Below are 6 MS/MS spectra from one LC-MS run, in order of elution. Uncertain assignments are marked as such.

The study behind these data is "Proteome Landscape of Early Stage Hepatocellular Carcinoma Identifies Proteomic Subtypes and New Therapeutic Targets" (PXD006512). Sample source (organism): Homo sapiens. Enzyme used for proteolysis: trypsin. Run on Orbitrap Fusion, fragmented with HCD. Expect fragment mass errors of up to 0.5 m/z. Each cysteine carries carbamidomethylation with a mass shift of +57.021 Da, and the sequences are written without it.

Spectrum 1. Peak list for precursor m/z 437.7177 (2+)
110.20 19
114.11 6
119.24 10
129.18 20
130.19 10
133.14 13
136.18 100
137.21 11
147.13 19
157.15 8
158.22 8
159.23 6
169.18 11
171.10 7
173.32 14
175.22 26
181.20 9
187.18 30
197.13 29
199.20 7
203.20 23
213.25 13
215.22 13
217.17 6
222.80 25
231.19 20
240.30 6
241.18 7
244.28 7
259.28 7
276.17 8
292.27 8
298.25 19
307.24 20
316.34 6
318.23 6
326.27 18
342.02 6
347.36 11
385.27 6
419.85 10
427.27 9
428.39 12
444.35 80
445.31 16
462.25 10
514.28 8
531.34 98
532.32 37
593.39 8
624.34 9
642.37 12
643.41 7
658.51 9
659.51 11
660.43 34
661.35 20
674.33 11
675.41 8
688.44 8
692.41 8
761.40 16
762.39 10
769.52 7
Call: (ac)-ATESPATR (0.99)
Backbone bonds with an ion: 7 of 7
Protein: N-acetylgalactosamine kinase (GALK2, Q01415)
Residues the ladder does not order: none
Fragment annotation:
b1	114.11
y1-18	157.15
y1	175.22
a2	187.18
b2-18	197.13
b2	215.22
y4^2	222.80
y2-17	259.28
y2	276.17
a3	316.34
b3-18	326.27
y3	347.36
y4-17	427.27
y4	444.35
y4 isotope	445.31
y5-17	514.28
y5	531.34
y5 isotope	532.32
y6-18	642.37
y6	660.43
y7	761.40
y7 isotope	762.39

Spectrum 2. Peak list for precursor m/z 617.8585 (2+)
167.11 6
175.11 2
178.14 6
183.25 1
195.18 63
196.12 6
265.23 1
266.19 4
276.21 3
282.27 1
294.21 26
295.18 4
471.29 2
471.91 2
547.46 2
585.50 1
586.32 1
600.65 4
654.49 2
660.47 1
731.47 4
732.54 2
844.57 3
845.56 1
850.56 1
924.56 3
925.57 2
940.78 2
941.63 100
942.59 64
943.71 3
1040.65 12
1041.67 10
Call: GHVPLALCVLR (0.99)
Backbone bonds with an ion: 5 of 10
Protein: Acyl-CoA synthetase short-chain family member 3, mitochondrial (ACSS3, Q9H6R3)
Residues the ladder does not order: G1-H2, A6-L10
Fragment annotation:
a2	167.11
y1	175.11
b2-17	178.14
b2	195.18
a3	266.19
b3-18	276.21
b3	294.21
y6	731.47
y6 isotope	732.54
y7	844.57
y7 isotope	845.56
y8-17	924.56
y8-17 isotope	925.57
y8	941.63
y8 isotope	942.59
y9	1040.65
y9 isotope	1041.67

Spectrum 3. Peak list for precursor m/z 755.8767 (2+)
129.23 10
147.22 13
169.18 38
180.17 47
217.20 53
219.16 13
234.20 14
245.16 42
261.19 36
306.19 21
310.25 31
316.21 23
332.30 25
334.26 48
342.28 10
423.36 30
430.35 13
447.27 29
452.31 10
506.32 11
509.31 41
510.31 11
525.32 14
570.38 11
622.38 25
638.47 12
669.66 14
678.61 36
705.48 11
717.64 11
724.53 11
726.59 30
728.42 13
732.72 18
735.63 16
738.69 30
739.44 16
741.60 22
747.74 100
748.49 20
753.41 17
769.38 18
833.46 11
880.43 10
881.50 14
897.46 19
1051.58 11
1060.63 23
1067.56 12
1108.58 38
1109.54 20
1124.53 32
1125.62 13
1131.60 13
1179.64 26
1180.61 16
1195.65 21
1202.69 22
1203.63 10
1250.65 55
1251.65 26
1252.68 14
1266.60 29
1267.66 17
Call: IMAAGGLQM(ox)IGSMSK (0.80); IM(ox)AAGGLQMIGSMSK (0.15)
The doubt is over which residue is modified.
Protein: Alanine--glyoxylate aminotransferase (AGXT, P21549)
Fragment annotation (first sequence):
y1-18	129.23
y1	147.22
a2	217.20
y2	234.20
b2	245.16
b3	316.21
y4	452.31
y5	509.31
y5 isotope	510.31
y6	622.38
parent-17^2	747.74
y7	769.38
y8-17	880.43
y8	897.46
y10	1067.56
y11	1124.53
y11 isotope	1125.62
y12	1195.65
y13	1266.60
y13 isotope	1267.66

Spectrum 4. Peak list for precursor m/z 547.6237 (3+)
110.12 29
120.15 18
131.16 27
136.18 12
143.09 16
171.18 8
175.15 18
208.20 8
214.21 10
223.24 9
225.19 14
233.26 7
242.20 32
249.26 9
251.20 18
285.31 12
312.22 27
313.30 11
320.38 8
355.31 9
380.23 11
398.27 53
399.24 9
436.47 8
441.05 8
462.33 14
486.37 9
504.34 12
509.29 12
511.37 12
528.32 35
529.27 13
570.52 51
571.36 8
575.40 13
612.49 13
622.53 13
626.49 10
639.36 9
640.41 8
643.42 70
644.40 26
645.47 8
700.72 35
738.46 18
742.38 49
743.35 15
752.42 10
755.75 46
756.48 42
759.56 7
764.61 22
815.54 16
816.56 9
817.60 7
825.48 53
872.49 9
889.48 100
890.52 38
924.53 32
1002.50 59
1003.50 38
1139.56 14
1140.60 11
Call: LQLFHLFVDSEHR (0.99)
Backbone bonds with an ion: 11 of 12
Protein: N-acetyltransferase 8 (NAT8, Q9UHE5)
Residues the ladder does not order: S10-E11
Fragment annotation:
imm H	110.12
imm F	120.15
y1	175.15
a2	214.21
b2-17	225.19
b2	242.20
y2	312.22
b5^2	320.38
b3	355.31
y4	528.32
y4 isotope	529.27
y9^2	570.52
b5	639.36
y5	643.42
y5 isotope	644.40
y11^2	700.72
y6	742.38
y6 isotope	743.35
b6	752.42
y12^2	764.61
y7	889.48
y7 isotope	890.52
y8	1002.50
y8 isotope	1003.50
y9	1139.56
y9 isotope	1140.60

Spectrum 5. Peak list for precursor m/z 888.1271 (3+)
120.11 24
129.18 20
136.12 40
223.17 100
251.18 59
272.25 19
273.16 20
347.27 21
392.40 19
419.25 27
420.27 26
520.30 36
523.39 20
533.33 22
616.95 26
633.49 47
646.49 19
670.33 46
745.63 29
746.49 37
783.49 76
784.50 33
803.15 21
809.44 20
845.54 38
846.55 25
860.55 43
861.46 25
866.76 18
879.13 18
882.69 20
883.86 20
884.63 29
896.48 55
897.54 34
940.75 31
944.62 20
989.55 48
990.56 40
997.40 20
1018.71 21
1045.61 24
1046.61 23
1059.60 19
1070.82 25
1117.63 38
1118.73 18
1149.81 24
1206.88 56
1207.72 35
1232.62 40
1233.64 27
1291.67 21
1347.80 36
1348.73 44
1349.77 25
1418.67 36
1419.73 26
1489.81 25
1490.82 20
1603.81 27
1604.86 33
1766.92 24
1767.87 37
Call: HINSAFLIYNAADDKENLITFPR (0.99)
Backbone bonds with an ion: 19 of 22
Protein: Acetyl-coenzyme A thioesterase (ACOT12, Q8WYK0)
Residues the ladder does not order: H1-I2, S4-A5, P22-R23
Fragment annotation:
imm F	120.11
imm Y	136.12
a2	223.17
b2	251.18
y2	272.25
b3-18	347.27
b7^2	392.40
y3	419.25
y4	520.30
b5	523.39
y10^2	616.95
y5	633.49
b6	670.33
y13^2	745.63
y6	746.49
b7	783.49
b7 isotope	784.50
y7	860.55
y7 isotope	861.46
y15^2	883.86
b8	896.48
b8 isotope	897.54
y16^2	940.75
y8	989.55
y17^2	997.40
b9	1059.60
y18^2	1070.82
y9	1117.63
y9 isotope	1118.73
y20^2	1149.81
y21^2	1206.88
y10	1232.62
y10 isotope	1233.64
y11	1347.80
y12	1418.67
y12 isotope	1419.73
y13	1489.81
y13 isotope	1490.82
y14	1603.81
y14 isotope	1604.86
y15	1766.92

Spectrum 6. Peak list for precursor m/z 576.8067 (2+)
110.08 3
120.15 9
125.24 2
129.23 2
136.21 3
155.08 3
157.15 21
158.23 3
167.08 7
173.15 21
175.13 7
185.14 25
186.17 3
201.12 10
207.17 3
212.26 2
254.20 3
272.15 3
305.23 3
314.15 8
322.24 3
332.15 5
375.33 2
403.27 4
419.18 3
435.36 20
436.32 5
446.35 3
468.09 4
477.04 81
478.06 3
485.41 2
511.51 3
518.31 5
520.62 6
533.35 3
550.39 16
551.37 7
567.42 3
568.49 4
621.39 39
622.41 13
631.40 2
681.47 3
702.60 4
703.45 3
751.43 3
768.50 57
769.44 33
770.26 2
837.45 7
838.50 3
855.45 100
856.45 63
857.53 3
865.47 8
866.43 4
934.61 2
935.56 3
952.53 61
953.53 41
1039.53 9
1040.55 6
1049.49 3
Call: LSPSFADLFR (0.99)
Backbone bonds with an ion: 9 of 9
Protein: Solute carrier family 22 member 1 (SLC22A1, O15245)
Residues the ladder does not order: none
Fragment annotation:
imm F	120.15
y1-18	157.15
a2	173.15
y1	175.13
b2	201.12
y2-17	305.23
y2	322.24
y3	435.36
y3 isotope	436.32
y8^2	477.04
y4-17	533.35
y4	550.39
y4 isotope	551.37
y5	621.39
y5 isotope	622.41
y6-17	751.43
y6	768.50
y6 isotope	769.44
y7-18	837.45
y7	855.45
y7 isotope	856.45
y8-18	934.61
y8-17	935.56
y8	952.53
y8 isotope	953.53
y9	1039.53
y9 isotope	1040.55